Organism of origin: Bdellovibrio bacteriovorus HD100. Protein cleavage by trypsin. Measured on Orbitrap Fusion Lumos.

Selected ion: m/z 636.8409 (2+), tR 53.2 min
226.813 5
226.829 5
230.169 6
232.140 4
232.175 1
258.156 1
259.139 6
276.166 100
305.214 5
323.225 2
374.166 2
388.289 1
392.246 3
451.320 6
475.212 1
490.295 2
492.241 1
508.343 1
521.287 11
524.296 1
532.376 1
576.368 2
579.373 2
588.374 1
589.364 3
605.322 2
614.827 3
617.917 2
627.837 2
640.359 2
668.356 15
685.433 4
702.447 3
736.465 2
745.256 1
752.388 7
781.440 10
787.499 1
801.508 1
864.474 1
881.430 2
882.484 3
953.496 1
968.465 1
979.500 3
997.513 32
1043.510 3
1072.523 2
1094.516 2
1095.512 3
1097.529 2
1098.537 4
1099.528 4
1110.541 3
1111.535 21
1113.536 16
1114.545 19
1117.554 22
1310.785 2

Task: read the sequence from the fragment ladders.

Precursor m/z = 636.8409, charge = 2+, neutral mass = 1271.667 Da.

In the y series, reading runs from the C-terminus and begins at water plus a proton (19.018):
y2 276.166: +257.148 = a gap, perhaps R + T
y4 492.241: +216.075 = a gap, perhaps C + L/I, or D + T, or E + S
y5 605.322: +113.081 = L/I
y6 752.388: +147.066 = F
y7 881.430: +129.042 = E
From the last y ion to the intact peptide (MH+): 391.24 = S with the terminal +304.21

b series from the N-terminal end, starting value H+ (1.007):
b1 392.246: +391.239 = S with the terminal +304.21
b2 521.287: +129.041 = E
b3 668.356: +147.069 = F
b4 781.440: +113.084 = L/I
b5 882.484: +101.044 = T
b6 997.513: +115.029 = D
Gap from the last b ion to MH+ - H2O: 257.15 = a gap, perhaps R + T

Putting the steps together: (+304.21)-SEFLTD[gap 257.148]. This is not a full sequence. Mass does not tell L from I, so L stands for either.

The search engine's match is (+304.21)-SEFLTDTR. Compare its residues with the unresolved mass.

TR accounts for the 257.148 gap (calc. 257.149).
Calculated mass 1271.668 Da; observed 1271.667 Da.

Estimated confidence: 0.99
Assigned peaks:
* 276.17 = y2
* 997.51 = b6
* 668.36 = b3
* 521.29 = b2
* 781.44 = b4
* 752.39 = y6
* 259.14 = y2-NH3
* 305.21 = intact tag
* 882.48 = b5
* 392.25 = b1
* 979.50 = b6-H2O
* 640.36 = a3
* 627.84 = precursor-H2O++
* 605.32 = y5
* 374.17 = y3-NH3
* 881.43 = y7
* 258.16 = y2-H2O
* 864.47 = b5-H2O
* 475.21 = y4-NH3
* 492.24 = y4